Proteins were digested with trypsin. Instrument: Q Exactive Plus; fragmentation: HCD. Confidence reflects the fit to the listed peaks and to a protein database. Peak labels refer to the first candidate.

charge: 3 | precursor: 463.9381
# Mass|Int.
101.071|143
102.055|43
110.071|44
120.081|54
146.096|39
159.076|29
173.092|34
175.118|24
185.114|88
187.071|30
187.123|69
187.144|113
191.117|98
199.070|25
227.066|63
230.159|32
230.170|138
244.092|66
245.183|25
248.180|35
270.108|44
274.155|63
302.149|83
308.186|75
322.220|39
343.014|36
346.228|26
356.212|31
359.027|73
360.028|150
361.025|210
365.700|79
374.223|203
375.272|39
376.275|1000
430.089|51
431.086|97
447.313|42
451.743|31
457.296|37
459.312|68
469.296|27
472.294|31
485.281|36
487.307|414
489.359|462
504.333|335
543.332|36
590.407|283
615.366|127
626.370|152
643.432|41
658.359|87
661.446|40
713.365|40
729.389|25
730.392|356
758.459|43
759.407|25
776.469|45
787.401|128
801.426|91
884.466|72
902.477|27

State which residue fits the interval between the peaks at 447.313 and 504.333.
The gap comes to 57.020. The residue that fits is glycine (G), residue mass 57.021.

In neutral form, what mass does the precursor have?
Applying (m/z − 1.00728) × 3 yields 1388.792 Da.

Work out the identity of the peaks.
376.275 y1
447.313 y2
504.333 y3
472.294 b2
543.332 b3
658.359 b4
787.401 b5
487.307 y3-NH3
759.407 a5
102.055 immonium E
230.170 intact tag

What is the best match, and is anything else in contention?
[TMT6plex]-EIADEVGAK[TMT6plex]
Chance of being right: 99%

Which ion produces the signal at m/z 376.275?
The m/z 376.275 peak is y1, meaning the last residue (K), charge 1+.

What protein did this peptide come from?
Serine hydroxymethyltransferase (glyA, A0ABX6NE86), residues 185 to 193.

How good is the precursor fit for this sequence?
Theory gives m/z 463.9378; the error is then +0.6 ppm.